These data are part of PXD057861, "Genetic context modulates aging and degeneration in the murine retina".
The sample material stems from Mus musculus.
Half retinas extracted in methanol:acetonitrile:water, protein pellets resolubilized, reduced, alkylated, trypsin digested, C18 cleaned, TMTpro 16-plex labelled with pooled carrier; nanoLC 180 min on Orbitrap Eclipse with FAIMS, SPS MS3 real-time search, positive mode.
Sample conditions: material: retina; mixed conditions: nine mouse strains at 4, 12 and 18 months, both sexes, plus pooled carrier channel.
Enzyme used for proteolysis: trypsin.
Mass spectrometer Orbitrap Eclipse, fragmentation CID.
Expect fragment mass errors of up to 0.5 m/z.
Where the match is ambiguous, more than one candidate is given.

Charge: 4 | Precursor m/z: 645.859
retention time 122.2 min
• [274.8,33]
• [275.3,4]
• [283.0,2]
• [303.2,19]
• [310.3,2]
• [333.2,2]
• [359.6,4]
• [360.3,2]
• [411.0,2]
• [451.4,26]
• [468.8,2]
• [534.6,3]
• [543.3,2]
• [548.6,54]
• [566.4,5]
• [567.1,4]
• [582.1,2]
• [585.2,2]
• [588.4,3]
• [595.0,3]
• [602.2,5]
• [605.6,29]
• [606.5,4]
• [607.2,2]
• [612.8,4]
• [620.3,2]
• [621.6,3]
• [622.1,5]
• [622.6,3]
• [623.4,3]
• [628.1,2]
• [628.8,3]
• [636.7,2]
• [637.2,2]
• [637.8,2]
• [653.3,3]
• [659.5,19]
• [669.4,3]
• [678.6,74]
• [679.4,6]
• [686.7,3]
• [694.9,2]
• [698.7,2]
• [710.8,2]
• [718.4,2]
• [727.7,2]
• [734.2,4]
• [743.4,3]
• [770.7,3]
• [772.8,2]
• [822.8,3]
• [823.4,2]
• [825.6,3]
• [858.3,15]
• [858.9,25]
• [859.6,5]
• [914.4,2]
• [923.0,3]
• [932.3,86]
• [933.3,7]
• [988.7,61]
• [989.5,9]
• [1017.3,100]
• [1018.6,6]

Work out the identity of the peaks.
y1 at 451.4 | y2 at 548.6 | y2++ at 274.8 | y3 at 605.6 | y3++ at 303.2 | b3 at 678.6 | b4 at 825.6 | b12++ at 858.9 | b13++ at 932.3 | b14++ at 988.7 | b15++ at 1017.3 | y3 13C at 606.5 | b3 13C at 679.4

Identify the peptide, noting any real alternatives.
  (+304.21)-YPIFFFGTHETAFLGPK(+304.21) (confidence 99%)